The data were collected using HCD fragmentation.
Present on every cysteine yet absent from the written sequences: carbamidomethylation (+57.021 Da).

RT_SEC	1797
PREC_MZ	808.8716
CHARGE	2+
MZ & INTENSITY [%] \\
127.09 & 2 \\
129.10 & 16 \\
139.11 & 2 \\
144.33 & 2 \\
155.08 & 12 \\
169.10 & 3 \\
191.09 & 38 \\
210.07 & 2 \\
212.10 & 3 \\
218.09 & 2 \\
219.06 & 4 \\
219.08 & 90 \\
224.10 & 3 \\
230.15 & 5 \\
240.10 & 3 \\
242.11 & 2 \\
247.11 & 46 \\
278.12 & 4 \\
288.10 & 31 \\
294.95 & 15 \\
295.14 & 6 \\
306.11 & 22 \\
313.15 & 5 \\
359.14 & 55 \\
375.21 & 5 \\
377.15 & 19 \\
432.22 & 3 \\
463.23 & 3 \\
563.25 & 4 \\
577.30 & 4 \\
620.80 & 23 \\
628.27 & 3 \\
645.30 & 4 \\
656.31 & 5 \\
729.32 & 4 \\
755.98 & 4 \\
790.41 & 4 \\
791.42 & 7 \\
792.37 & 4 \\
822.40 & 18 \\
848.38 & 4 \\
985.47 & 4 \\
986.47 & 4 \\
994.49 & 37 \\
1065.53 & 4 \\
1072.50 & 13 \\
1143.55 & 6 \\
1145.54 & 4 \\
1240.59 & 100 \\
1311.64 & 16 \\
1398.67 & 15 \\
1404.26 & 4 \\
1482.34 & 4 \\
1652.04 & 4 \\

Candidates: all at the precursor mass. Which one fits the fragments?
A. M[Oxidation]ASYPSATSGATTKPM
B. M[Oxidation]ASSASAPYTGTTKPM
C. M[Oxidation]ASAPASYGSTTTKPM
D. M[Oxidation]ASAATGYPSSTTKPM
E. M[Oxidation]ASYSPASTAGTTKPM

Selected: C, M[Oxidation]ASAPASYGSTTTKPM. b and y ions matched in the spectrum: 8 for A, 8 for B, 14 for C, 11 for D and 8 for E.

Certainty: 0.90
Fragment matches: 1240.59 -> y12 | 219.08 -> b2 | 359.14 -> b4-H2O | 247.11 -> y2 | 191.09 -> a2 | 288.10 -> b3-H2O | 620.80 -> y12^2+ | 306.11 -> b3 | 377.15 -> b4 | 822.40 -> y8 | 1398.67 -> y14 | 1072.50 -> y10 | 155.08 -> b2-CH4SO | 1143.55 -> y11 | 375.21 -> y3 | 656.31 -> y13^2+ | 230.15 -> internal-TK | 313.15 -> b4-CH4SO | 986.47 -> y9 iso1 | 577.30 -> y5 | 278.12 -> a3 | 563.25 -> internal-PASYGS | 985.47 -> y9 | 169.10 -> internal-AP | 242.11 -> b3-CH4SO